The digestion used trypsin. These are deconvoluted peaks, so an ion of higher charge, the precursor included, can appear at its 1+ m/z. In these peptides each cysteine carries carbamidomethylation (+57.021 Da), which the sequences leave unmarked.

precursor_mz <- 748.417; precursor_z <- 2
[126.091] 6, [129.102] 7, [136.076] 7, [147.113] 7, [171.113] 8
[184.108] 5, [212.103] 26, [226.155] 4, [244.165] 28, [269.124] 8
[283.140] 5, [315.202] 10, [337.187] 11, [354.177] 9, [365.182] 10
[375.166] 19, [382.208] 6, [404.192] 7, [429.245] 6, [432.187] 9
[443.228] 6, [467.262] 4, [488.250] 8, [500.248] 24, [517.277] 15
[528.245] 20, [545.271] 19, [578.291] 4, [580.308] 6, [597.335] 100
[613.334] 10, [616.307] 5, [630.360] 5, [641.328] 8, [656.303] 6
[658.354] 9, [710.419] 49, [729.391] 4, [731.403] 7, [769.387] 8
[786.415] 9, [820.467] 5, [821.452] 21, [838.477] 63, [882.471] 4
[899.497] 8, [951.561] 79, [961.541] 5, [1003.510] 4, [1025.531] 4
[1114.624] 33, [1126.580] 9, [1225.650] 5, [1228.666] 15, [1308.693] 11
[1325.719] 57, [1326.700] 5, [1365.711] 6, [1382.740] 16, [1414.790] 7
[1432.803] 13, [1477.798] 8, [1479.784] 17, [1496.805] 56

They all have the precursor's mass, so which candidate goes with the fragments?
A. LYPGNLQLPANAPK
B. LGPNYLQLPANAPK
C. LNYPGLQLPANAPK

LGPNYLQLPANAPK (B). Totals of matched b and y ions: 13 for A, 18 for B and 14 for C.

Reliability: very strong, 99%
Fragment assignments: 129.102 = y1-H2O; 136.076 = Y immonium; 147.113 = y1; 171.113 = b2; 184.108 = PN-CO internal; 212.103 = PN internal; 226.155 = y2-H2O; 244.165 = y2; 269.124 = GPN internal; 283.140 = PAN internal; 315.202 = y3; 354.177 = PANA internal; 365.182 = b4-NH3; 375.166 = PNY internal; 382.208 = b4; 429.245 = y4; 432.187 = GPNY internal; 488.250 = PNYL internal; 517.277 = a5; 528.245 = b5-NH3; 545.271 = b5; 580.308 = y6-NH3; 597.335 = y6; 616.307 = PNYLQ internal; 630.360 = a6; 641.328 = b6-NH3; 658.354 = b6; 710.419 = y7; 729.391 = PNYLQL internal; 769.387 = b7-NH3; 786.415 = b7; 821.452 = y8-NH3; 838.477 = y8; 882.471 = b8-NH3; 899.497 = b8; 951.561 = y9; 1114.624 = y10; 1228.666 = y11; 1308.693 = y12-NH3; 1325.719 = y12; 1365.711 = y13-NH3; 1382.740 = y13